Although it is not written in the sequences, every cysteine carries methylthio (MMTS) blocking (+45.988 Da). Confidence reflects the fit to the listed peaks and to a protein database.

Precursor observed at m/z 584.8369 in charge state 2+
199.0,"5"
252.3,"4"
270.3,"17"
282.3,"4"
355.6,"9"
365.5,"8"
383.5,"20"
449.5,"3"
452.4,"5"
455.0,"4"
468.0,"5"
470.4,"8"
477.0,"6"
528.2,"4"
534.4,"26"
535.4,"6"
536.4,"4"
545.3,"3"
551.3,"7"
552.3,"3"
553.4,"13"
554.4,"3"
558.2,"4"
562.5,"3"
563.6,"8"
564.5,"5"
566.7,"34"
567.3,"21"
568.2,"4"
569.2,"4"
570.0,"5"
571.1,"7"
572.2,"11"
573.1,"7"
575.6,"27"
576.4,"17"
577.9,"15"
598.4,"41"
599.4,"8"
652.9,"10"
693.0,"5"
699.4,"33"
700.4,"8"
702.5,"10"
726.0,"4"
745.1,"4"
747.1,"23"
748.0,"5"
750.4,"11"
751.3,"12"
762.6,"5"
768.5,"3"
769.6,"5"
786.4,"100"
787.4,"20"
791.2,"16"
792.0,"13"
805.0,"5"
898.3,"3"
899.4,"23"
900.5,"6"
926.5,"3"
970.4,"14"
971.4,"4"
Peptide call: TPALSTPNVLR
How sure: 99%
Formula: C51H89N15O16
Theoretical neutral mass: 1167.6612 Da
Precursor mass error: -1.6 ppm
Backbone bonds with an ion: 6 of 10
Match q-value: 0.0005
Organism: Bemisia tabaci
Fragment matches:
199.0,"5" b2
252.3,"4" unassigned
270.3,"17" b3 or y2-H2O
282.3,"4" unassigned
355.6,"9" unassigned
365.5,"8" unassigned
383.5,"20" unassigned
449.5,"3" unassigned
452.4,"5" unassigned
455.0,"4" unassigned
468.0,"5" unassigned
470.4,"8" b5
477.0,"6" unassigned
528.2,"4" unassigned
534.4,"26" y10++
535.4,"6" unassigned
536.4,"4" unassigned
545.3,"3" unassigned
551.3,"7" unassigned
552.3,"3" unassigned
553.4,"13" b6-H2O
554.4,"3" b6-H2O M+1
558.2,"4" unassigned
562.5,"3" unassigned
563.6,"8" unassigned
564.5,"5" unassigned
566.7,"34" unassigned
567.3,"21" unassigned
568.2,"4" unassigned
569.2,"4" unassigned
570.0,"5" unassigned
571.1,"7" unassigned
572.2,"11" unassigned
573.1,"7" unassigned
575.6,"27" prec-H2O++
576.4,"17" unassigned
577.9,"15" unassigned
598.4,"41" y5
599.4,"8" y5 M+1
652.9,"10" unassigned
693.0,"5" unassigned
699.4,"33" y6
700.4,"8" y6 M+1
702.5,"10" unassigned
726.0,"4" unassigned
745.1,"4" unassigned
747.1,"23" unassigned
748.0,"5" unassigned
750.4,"11" unassigned
751.3,"12" unassigned
762.6,"5" unassigned
768.5,"3" y7-H2O
769.6,"5" unassigned
786.4,"100" y7
787.4,"20" y7 M+1
791.2,"16" unassigned
792.0,"13" unassigned
805.0,"5" unassigned
898.3,"3" unassigned
899.4,"23" y8
900.5,"6" y8 M+1
926.5,"3" unassigned
970.4,"14" y9
971.4,"4" y9 M+1

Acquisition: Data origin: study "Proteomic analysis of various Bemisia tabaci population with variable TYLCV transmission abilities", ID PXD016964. The sample material stems from Bemisia tabaci. The proteins were cleaved with trypsin. For these measurements the instrument was LTQ Orbitrap Velos. Fragments were measured at unit resolution, so match them within 0.5 m/z.